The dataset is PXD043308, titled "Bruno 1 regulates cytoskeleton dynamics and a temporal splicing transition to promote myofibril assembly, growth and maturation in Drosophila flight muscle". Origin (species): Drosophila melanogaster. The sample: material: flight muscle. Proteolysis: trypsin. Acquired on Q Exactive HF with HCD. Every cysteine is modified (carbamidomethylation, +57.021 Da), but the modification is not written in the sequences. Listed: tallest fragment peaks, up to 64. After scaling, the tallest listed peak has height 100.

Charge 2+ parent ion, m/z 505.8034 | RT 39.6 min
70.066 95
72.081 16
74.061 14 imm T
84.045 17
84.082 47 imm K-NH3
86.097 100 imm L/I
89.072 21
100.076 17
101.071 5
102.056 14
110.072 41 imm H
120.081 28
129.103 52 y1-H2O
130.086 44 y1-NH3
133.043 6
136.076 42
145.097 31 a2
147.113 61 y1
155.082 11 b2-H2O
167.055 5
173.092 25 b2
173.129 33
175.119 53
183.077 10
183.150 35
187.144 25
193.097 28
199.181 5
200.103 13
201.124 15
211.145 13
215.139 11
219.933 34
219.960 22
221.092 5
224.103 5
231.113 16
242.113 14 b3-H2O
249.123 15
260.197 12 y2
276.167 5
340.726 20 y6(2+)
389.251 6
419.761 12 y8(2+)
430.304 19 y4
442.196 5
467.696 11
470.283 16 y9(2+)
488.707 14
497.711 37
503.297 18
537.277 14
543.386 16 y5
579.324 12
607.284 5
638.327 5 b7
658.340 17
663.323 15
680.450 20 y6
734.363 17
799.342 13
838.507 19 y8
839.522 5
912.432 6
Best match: ATSAHLGLLK (firm, 99%)
Mods: none | Theoretical neutral mass: 1009.5920 Da | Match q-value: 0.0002 | Protein: Guanylate binding protein 128up (128up, P32234) | Location: 23-32 | Organism: Drosophila melanogaster | Order not fixed by the main ion series: S3-A4